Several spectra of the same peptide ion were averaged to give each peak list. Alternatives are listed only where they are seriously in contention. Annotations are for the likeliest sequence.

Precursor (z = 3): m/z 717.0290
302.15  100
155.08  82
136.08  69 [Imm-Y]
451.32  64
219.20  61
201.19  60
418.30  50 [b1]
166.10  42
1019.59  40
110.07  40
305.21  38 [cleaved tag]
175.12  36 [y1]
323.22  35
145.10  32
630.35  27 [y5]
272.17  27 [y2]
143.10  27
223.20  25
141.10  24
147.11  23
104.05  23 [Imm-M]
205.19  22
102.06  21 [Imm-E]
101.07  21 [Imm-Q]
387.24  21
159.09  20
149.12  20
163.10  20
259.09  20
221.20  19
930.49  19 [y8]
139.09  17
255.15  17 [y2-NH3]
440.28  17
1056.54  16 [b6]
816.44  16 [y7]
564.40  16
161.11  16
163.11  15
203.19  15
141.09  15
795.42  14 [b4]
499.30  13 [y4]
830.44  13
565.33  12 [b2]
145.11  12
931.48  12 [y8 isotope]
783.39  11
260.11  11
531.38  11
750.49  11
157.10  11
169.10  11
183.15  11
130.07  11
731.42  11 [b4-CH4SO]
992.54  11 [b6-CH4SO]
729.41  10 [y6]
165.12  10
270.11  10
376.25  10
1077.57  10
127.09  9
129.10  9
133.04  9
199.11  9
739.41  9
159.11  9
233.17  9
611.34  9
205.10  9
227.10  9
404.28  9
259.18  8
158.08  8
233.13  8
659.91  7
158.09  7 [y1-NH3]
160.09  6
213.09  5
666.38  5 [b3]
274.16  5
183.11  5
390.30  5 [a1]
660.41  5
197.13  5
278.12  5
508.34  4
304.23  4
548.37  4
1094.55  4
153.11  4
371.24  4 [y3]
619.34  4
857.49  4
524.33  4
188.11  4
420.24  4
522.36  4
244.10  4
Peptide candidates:
* [+304.2054]-LM[+15.9949]TEFNYNSVMQVPR (prob. 99%)
Theoretical neutral mass: 2148.0651 Da
Backbone bonds with an ion: 13 of 14
Protein match: Large ribosomal subunit protein uL5 (rplE, P62399)
Organism: Escherichia coli
Order taken from the database: F5-N6

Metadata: The material is from Escherichia coli. Precursors were fragmented using HCD.